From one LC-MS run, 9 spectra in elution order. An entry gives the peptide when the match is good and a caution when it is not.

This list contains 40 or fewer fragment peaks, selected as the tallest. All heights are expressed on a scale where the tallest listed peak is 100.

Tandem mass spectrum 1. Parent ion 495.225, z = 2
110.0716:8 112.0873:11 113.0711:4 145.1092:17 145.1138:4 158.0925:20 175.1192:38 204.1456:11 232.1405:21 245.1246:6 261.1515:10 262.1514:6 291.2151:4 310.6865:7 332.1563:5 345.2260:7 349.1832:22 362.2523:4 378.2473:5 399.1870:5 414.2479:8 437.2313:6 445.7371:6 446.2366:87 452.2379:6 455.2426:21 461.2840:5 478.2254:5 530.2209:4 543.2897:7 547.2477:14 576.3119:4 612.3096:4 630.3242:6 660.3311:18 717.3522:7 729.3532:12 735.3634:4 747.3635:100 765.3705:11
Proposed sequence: [iTRAQ4plex]-SIS[Phospho]ESSR, high, 99%
Modified residues: an iTRAQ 4-plex tag on the N-terminus and phosphorylation on S3 | Bonds covered: 6 of 6
Peak annotations:
110.0716 8 ?
112.0873 11 immonium R-NH3
113.0711 4 ?
145.1092 17 cleaved tag
145.1138 4 ?
158.0925 20 y1-NH3
175.1192 38 y1
204.1456 11 a1
232.1405 21 b1
245.1246 6 y2-NH3
261.1515 10 ?
262.1514 6 y2
291.2151 4 ?
310.6865 7 ?
332.1563 5 y3-NH3
345.2260 7 b2
349.1832 22 y3
362.2523 4 ?
378.2473 5 ?
399.1870 5 ?
414.2479 8 b3-H3PO4
437.2313 6 ?
445.7371 6 ?
446.2366 87 parent-H3PO4++
452.2379 6 ?
455.2426 21 ?
461.2840 5 ?
478.2254 5 y4
530.2209 4 ?
543.2897 7 b4-H3PO4
547.2477 14 y5-H3PO4
576.3119 4 ?
612.3096 4 ?
630.3242 6 b5-H3PO4
660.3311 18 y6-H3PO4
717.3522 7 b6-H3PO4
729.3532 12 ?
735.3634 4 ?
747.3635 100 ?
765.3705 11 ?

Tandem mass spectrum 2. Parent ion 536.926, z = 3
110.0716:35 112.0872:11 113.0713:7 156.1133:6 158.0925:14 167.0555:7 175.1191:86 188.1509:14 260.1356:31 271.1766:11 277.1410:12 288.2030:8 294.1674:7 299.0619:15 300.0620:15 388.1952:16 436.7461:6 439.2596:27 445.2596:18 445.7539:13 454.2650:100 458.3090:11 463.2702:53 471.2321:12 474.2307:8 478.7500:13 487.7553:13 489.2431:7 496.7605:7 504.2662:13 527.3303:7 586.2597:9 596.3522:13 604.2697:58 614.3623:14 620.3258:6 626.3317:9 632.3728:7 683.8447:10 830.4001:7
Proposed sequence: [iTRAQ4plex]-DAGTDHRSS[Phospho]GIIR, medium, 80%; else [iTRAQ4plex]-DAGTDHRS[Phospho]SGIIR, very low, 15%
Peak annotations for the first candidate:
110.0716 35 immonium H
112.0872 11 immonium R-NH3
113.0713 7 ?
156.1133 6 ?
158.0925 14 y1-NH3
167.0555 7 ?
175.1191 86 y1
188.1509 14 ?
260.1356 31 b1
271.1766 11 y2-NH3
277.1410 12 ?
288.2030 8 y2
294.1674 7 internal HR
299.0619 15 ?
300.0620 15 ?
388.1952 16 b3
436.7461 6 ?
439.2596 27 ?
445.2596 18 ?
445.7539 13 ?
454.2650 100 y8-H3PO4++
458.3090 11 y4
463.2702 53 ?
471.2321 12 b4-H2O
474.2307 8 ?
478.7500 13 ?
487.7553 13 ?
489.2431 7 b4
496.7605 7 ?
504.2662 13 parent-H3PO4+++
527.3303 7 y5-H3PO4
586.2597 9 b5-H2O
596.3522 13 ?
604.2697 58 b5
614.3623 14 y6-H3PO4
620.3258 6 ?
626.3317 9 y12-H3PO4++
632.3728 7 ?
683.8447 10 ?
830.4001 7 ?

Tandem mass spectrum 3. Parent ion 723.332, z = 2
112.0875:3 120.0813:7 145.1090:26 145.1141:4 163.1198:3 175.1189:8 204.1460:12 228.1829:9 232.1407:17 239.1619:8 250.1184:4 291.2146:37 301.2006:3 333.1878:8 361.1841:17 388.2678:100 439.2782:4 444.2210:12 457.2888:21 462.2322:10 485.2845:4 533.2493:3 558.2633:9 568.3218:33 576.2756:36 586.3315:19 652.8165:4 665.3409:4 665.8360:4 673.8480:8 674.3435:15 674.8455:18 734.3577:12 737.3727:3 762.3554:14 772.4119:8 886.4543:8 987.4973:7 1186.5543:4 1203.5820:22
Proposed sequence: [iTRAQ4plex]-SETNWES[Phospho]PK[iTRAQ4plex], high, 99%
Modified residues: an iTRAQ 4-plex tag on the N-terminus, phosphorylation on S7 and an iTRAQ 4-plex tag on K9 | Bonds covered: 7 of 8
Peak annotations:
112.0875 3 ?
120.0813 7 ?
145.1090 26 cleaved tag
145.1141 4 ?
163.1198 3 ?
175.1189 8 ?
204.1460 12 a1
228.1829 9 ?
232.1407 17 b1
239.1619 8 ?
250.1184 4 ?
291.2146 37 y1
301.2006 3 ?
333.1878 8 a2
361.1841 17 b2
388.2678 100 y2
439.2782 4 ?
444.2210 12 b3-H2O
457.2888 21 y3-H3PO4
462.2322 10 b3
485.2845 4 ?
533.2493 3 ?
558.2633 9 b4-H2O
568.3218 33 ?
576.2756 36 b4
586.3315 19 y4-H3PO4
652.8165 4 ?
665.3409 4 ?
665.8360 4 ?
673.8480 8 ?
674.3435 15 parent-H3PO4++
674.8455 18 parent-H3PO4++ isotope
734.3577 12 a5
737.3727 3 ?
762.3554 14 b5
772.4119 8 y5-H3PO4
886.4543 8 y6-H3PO4
987.4973 7 y7-H3PO4
1186.5543 4 ?
1203.5820 22 ?

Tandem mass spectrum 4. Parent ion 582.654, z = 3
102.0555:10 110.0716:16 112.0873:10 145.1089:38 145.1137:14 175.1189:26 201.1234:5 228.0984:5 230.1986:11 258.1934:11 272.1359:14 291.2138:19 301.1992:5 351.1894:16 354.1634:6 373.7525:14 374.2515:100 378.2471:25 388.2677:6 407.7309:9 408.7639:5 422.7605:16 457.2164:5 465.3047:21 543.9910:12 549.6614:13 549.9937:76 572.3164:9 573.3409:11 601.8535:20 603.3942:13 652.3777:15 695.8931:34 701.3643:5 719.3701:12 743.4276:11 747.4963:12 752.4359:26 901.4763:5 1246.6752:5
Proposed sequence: [iTRAQ4plex]-LSTGSELS[Phospho]PK[iTRAQ4plex]SK[iTRAQ4plex], high, 99%
Modified residues: an iTRAQ 4-plex tag on the N-terminus, phosphorylation on S8, an iTRAQ 4-plex tag on K10 and an iTRAQ 4-plex tag on K12 | Bonds covered: 6 of 11
Peak annotations:
102.0555 10 immonium E
110.0716 16 ?
112.0873 10 ?
145.1089 38 cleaved tag
145.1137 14 ?
175.1189 26 ?
201.1234 5 ?
228.0984 5 ?
230.1986 11 a1
258.1934 11 b1
272.1359 14 ?
291.2138 19 y1
301.1992 5 ?
351.1894 16 ?
354.1634 6 ?
373.7525 14 ?
374.2515 100 y4++
378.2471 25 y2
388.2677 6 ?
407.7309 9 ?
408.7639 5 y5-H3PO4++
422.7605 16 ?
457.2164 5 ?
465.3047 21 y6-H3PO4++
543.9910 12 ?
549.6614 13 ?
549.9937 76 parent-H3PO4+++
572.3164 9 b5-H2O
573.3409 11 y8-H3PO4++
601.8535 20 y9-H3PO4++
603.3942 13 ?
652.3777 15 y10-H3PO4++
695.8931 34 y11-H3PO4++
701.3643 5 y10++
719.3701 12 b6
743.4276 11 ?
747.4963 12 y4
752.4359 26 ?
901.4763 5 b8-H3PO4
1246.6752 5 ?

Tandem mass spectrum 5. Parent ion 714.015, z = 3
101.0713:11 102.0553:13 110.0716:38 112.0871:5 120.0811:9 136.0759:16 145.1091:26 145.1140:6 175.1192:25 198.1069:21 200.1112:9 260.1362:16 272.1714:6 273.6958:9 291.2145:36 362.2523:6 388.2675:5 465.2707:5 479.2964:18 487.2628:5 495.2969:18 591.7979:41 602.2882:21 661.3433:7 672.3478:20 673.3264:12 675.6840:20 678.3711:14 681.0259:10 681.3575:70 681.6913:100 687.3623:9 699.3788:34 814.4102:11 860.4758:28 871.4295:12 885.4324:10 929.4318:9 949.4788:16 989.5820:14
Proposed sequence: [iTRAQ4plex]-RDVYLS[Phospho]PRDDGYSTK[iTRAQ4plex], high, 99%
Modified residues: an iTRAQ 4-plex tag on the N-terminus, phosphorylation on S6 and an iTRAQ 4-plex tag on K15 | Bonds covered: 7 of 14
Peak annotations:
101.0713 11 ?
102.0553 13 ?
110.0716 38 ?
112.0871 5 immonium R-NH3
120.0811 9 ?
136.0759 16 immonium Y
145.1091 26 cleaved tag
145.1140 6 ?
175.1192 25 ?
198.1069 21 ?
200.1112 9 b2-NH3++
260.1362 16 ?
272.1714 6 ?
273.6958 9 ?
291.2145 36 y1
362.2523 6 ?
388.2675 5 ?
465.2707 5 ?
479.2964 18 y3
487.2628 5 ?
495.2969 18 ?
591.7979 41 y9++
602.2882 21 ?
661.3433 7 b4-NH3
672.3478 20 b10-H3PO4++
673.3264 12 ?
675.6840 20 ?
678.3711 14 b4
681.0259 10 ?
681.3575 70 parent-H3PO4+++
681.6913 100 parent-H3PO4+++ isotope
687.3623 9 ?
699.3788 34 y5
814.4102 11 y6
860.4758 28 b6-H3PO4
871.4295 12 y14-H3PO4++
885.4324 10 ?
929.4318 9 y7
949.4788 16 ?
989.5820 14 ?

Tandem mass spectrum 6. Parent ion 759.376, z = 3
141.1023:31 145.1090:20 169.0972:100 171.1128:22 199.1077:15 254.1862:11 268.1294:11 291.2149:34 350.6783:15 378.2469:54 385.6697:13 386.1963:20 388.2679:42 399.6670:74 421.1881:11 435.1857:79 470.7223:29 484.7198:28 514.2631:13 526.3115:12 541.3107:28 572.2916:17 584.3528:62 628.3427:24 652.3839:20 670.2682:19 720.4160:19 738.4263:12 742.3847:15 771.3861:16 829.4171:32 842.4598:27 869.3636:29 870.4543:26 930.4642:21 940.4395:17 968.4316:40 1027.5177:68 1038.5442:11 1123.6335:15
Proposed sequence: [iTRAQ4plex]-RS[Phospho]SDQAVPAIPTSNSYSK[iTRAQ4plex], medium, 65%; else [iTRAQ4plex]-RSS[Phospho]DQAVPAIPTSNSYSK[iTRAQ4plex], very low, 35%
Peak annotations for the first candidate:
141.1023 31 internal PA-CO
145.1090 20 cleaved tag
169.0972 100 internal PA
171.1128 22 internal AV
199.1077 15 internal PT
254.1862 11 ?
268.1294 11 ?
291.2149 34 y1
350.6783 15 b5-H3PO4++
378.2469 54 y2
385.6697 13 ?
386.1963 20 b6-H3PO4++
388.2679 42 ?
399.6670 74 b5++
421.1881 11 ?
435.1857 79 b6++
470.7223 29 ?
484.7198 28 b7++
514.2631 13 y8++
526.3115 12 ?
541.3107 28 y3
572.2916 17 b4-H3PO4
584.3528 62 ?
628.3427 24 y4
652.3839 20 ?
670.2682 19 b4
720.4160 19 ?
738.4263 12 ?
742.3847 15 y5
771.3861 16 b6-H3PO4
829.4171 32 y6
842.4598 27 ?
869.3636 29 b6
870.4543 26 b7-H3PO4
930.4642 21 y7
940.4395 17 a7
968.4316 40 b7
1027.5177 68 y8
1038.5442 11 b9-H3PO4
1123.6335 15 ?

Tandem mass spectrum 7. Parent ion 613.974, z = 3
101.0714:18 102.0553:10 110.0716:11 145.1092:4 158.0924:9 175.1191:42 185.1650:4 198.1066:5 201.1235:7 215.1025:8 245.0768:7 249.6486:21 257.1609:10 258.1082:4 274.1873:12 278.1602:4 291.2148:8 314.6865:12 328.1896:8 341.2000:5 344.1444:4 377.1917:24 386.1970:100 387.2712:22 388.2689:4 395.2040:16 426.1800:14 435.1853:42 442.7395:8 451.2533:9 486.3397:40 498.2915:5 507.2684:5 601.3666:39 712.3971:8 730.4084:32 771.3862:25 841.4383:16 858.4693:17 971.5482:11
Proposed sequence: [iTRAQ4plex]-RQS[Phospho]GTDLQEDVIVR, high, 99%
Modified residues: an iTRAQ 4-plex tag on the N-terminus and phosphorylation on S3 | Bonds covered: 8 of 13
Peak annotations:
101.0714 18 immonium Q
102.0553 10 immonium E
110.0716 11 ?
145.1092 4 cleaved tag
158.0924 9 y1-NH3
175.1191 42 y1
185.1650 4 ?
198.1066 5 ?
201.1235 7 ?
215.1025 8 internal DV
245.0768 7 internal ED
249.6486 21 b3-H3PO4++
257.1609 10 y2-NH3
258.1082 4 internal QE
274.1873 12 y2
278.1602 4 b4-H3PO4++
291.2148 8 ?
314.6865 12 ?
328.1896 8 ?
341.2000 5 ?
344.1444 4 internal EDV
377.1917 24 ?
386.1970 100 b6-H3PO4++
387.2712 22 y3
388.2689 4 ?
395.2040 16 ?
426.1800 14 b6-H2O++
435.1853 42 b6++
442.7395 8 b7-H3PO4++
451.2533 9 ?
486.3397 40 y4
498.2915 5 b3-H3PO4
507.2684 5 ?
601.3666 39 y5
712.3971 8 y6-H2O
730.4084 32 y6
771.3862 25 b6-H3PO4
841.4383 16 y7-NH3
858.4693 17 y7
971.5482 11 y8

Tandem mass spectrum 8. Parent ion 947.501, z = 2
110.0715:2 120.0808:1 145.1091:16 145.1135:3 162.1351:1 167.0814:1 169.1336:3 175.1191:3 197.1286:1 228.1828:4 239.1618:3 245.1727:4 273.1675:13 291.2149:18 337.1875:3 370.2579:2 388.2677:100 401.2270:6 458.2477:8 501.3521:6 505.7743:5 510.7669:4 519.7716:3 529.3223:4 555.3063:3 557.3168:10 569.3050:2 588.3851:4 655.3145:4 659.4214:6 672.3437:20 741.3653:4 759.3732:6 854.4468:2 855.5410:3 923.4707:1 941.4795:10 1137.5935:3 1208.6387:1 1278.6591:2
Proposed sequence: [iTRAQ4plex]-QQGVDSLS[Phospho]PVASLPK[iTRAQ4plex], fairly high, 95%
Modified residues: an iTRAQ 4-plex tag on the N-terminus, phosphorylation on S8 and an iTRAQ 4-plex tag on K15 | Bonds covered: 12 of 14
Peak annotations:
110.0715 2 ?
120.0808 1 ?
145.1091 16 cleaved tag
145.1135 3 ?
162.1351 1 ?
167.0814 1 ?
169.1336 3 internal PV-CO
175.1191 3 ?
197.1286 1 internal PV
228.1828 4 ?
239.1618 3 ?
245.1727 4 a1
273.1675 13 b1
291.2149 18 y1
337.1875 3 ?
370.2579 2 y2-H2O
388.2677 100 y2
401.2270 6 b2
458.2477 8 b3
501.3521 6 y3
505.7743 5 ?
510.7669 4 ?
519.7716 3 ?
529.3223 4 a4
555.3063 3 ?
557.3168 10 b4
569.3050 2 ?
588.3851 4 y4
655.3145 4 b5-NH3
659.4214 6 y5
672.3437 20 b5
741.3653 4 b6-H2O
759.3732 6 b6
854.4468 2 b7-H2O
855.5410 3 y7
923.4707 1 ?
941.4795 10 b8-H3PO4
1137.5935 3 b10-H3PO4
1208.6387 1 b11-H3PO4
1278.6591 2 ?

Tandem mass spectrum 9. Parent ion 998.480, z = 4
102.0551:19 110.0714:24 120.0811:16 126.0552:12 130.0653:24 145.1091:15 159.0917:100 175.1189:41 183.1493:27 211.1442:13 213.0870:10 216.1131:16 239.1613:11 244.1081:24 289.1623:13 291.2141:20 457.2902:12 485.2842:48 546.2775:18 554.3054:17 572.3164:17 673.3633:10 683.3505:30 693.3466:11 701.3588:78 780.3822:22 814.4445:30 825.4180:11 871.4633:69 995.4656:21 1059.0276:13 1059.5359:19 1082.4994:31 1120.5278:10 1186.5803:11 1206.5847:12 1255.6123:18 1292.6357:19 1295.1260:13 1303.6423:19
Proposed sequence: [iTRAQ4plex]-GSPVSEIGWETPPPES[Phospho]PRLGGGSAEPLSSQSFSFHR, medium, 75%; else [iTRAQ4plex]-GSPVSEIGWET[Phospho]PPPESPRLGGGSAEPLSSQSFSFHR, very low, 10%; else [iTRAQ4plex]-GSPVSEIGWETPPPESPRLGGGS[Phospho]AEPLSSQSFSFHR, very low, 5%
Peak annotations for the first candidate:
102.0551 19 immonium E
110.0714 24 immonium H
120.0811 16 immonium F
126.0552 12 ?
130.0653 24 ?
145.1091 15 cleaved tag
159.0917 100 immonium W
175.1189 41 y1
183.1493 27 internal PL-CO
211.1442 13 internal PL
213.0870 10 ?
216.1131 16 internal GW-CO
239.1613 11 ?
244.1081 24 internal GW
289.1623 13 b2
291.2141 20 ?
457.2902 12 a4
485.2842 48 b4
546.2775 18 y4
554.3054 17 b5-H2O
572.3164 17 b5
673.3633 10 a6
683.3505 30 b6-H2O
693.3466 11 y5
701.3588 78 b6
780.3822 22 y6
814.4445 30 b7
825.4180 11 ?
871.4633 69 b8
995.4656 21 y8
1059.0276 13 y20++
1059.5359 19 y20++ isotope
1082.4994 31 y9
1120.5278 10 ?
1186.5803 11 b10
1206.5847 12 ?
1255.6123 18 ?
1292.6357 19 y11
1295.1260 13 ?
1303.6423 19 y25-H3PO4++

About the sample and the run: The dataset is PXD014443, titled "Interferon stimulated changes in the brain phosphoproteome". Derived from Mus musculus. The study asks how type I interferon (IFN-α) changes protein phosphorylation in the brain. Primary mouse microglia and astrocytes were treated with IFN-α for 0, 5, 15 and 30 min, and cerebella of transgenic GIFN39 mice with brain-targeted IFN-α production were compared with wild-type mice. Conditions were multiplexed with isobaric labels, and peptides were split into phospho-enriched and non-phosphorylated populations with HILIC fractionation. The sample: material: primary astrocytes; extract: singly phosphorylated peptides; fraction: 2. The sample was digested using trypsin. Spectrometer: Q Exactive.